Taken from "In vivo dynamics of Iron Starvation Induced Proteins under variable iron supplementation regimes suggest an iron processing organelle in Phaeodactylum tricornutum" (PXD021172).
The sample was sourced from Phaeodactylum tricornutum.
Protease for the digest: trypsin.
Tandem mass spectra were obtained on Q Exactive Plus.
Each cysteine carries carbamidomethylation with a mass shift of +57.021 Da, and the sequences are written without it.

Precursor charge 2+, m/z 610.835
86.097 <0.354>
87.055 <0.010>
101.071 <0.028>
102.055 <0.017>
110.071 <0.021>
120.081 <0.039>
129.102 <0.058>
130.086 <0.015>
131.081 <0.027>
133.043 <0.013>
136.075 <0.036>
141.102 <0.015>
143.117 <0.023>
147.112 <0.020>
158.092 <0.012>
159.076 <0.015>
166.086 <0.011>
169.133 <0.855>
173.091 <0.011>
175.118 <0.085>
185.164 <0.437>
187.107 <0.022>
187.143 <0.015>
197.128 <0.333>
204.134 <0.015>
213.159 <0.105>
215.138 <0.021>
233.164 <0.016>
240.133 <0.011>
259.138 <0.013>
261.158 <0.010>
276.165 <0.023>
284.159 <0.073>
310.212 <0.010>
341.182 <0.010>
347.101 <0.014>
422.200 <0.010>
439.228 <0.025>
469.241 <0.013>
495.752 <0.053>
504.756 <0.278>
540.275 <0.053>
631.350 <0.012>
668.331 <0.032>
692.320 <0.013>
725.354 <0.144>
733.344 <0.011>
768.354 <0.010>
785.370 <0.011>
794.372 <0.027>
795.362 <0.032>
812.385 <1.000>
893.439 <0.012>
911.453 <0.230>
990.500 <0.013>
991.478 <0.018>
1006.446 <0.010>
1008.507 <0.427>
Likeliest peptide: VIPVSGQTYTR, 0.99
Molecular formula: C54H89N15O17 | Intensity explained: 91% | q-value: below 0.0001 | Protein's organism: Phaeodactylum tricornutum | Neutral mass: 1219.655 Da | Order taken from the database: V1-I2
Marked peaks:
812.385  y7
169.133  int(PV-CO)
185.164  a2
1008.507  y9
86.097  L/I immonium
197.128  int(PV)
504.756  y9++
911.453  y8
725.354  y6
213.159  b2
175.118  y1
284.159  int(PVS)
495.752  y9-H2O++
540.275  y4
136.075  Y immonium
668.331  y5
795.362  y7-NH3
101.071  Q immonium
794.372  y7-H2O
439.228  y3
276.165  y2
187.107  int(VS)
991.478  y9-NH3
259.138  y2-NH3
990.500  y9-H2O
469.241  int(PVSGQ)
158.092  y1-NH3
893.439  y8-H2O
310.212  b3
422.200  y3-NH3
341.182  int(PVSG)